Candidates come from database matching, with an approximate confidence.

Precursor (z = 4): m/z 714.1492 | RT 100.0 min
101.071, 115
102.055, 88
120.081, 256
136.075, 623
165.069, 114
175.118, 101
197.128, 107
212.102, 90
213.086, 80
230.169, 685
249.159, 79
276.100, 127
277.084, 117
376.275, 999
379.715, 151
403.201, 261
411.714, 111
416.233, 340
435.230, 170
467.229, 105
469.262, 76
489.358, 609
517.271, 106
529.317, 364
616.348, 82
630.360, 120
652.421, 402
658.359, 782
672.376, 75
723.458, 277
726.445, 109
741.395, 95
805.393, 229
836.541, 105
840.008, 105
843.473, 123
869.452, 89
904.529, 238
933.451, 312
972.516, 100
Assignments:
y1: 376.275
y2: 489.358
y3: 652.421
y4: 723.458
y5: 836.541
y8^2: 726.445
y10^2: 840.008
y11^2: 904.529
b2: 416.233
b3: 529.317
b4: 658.359
b5: 805.393
b6: 933.451
b5-64: 741.395
b6-64: 869.452
a4: 630.360
internal M(+15.99)Q: 276.100
internal EM(+15.99): 277.084
internal K(+229.16)EE: 616.348
Imm-Q: 101.071
Imm-E: 102.055
Imm-Y: 136.075
intact tag: 230.169
Candidate peptides:
1. (+229.16)-ADLEM(+15.99)QIENLK(+229.16)EELAYLK(+229.16): 0.99
Mods: a TMT 6/10/11-plex tag on the N-terminus, oxidation on M5, a TMT 6/10/11-plex tag on K11 and a TMT 6/10/11-plex tag on K18 | Chemical formula: C119[13C]12H216N25[15N]3O39S | Calculated mass: 2852.5814 Da | Precursor error: -4.8 ppm | Matched intensity: 77% | Backbone bonds with an ion: 13 of 17 | Precursor neutral mass: 2852.568 Da | Order not fixed by the main ion series: A1-D2, N9-L10, K11-E13

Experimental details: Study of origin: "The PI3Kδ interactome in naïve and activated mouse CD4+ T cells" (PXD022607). The sample originates from Mus musculus. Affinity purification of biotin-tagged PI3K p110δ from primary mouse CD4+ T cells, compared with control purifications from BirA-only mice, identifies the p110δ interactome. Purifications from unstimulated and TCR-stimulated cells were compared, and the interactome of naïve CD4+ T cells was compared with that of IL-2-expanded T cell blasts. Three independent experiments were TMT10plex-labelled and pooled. Experimental condition: material: CD4+ T cell blasts; extract: streptavidin affinity purification; mixed: p110δ-AviTag vs control pull-down, unstimulated vs TCR-stimulated. The enzyme used for digestion was trypsin. MS2 spectra: HCD, acquired on Q Exactive Plus.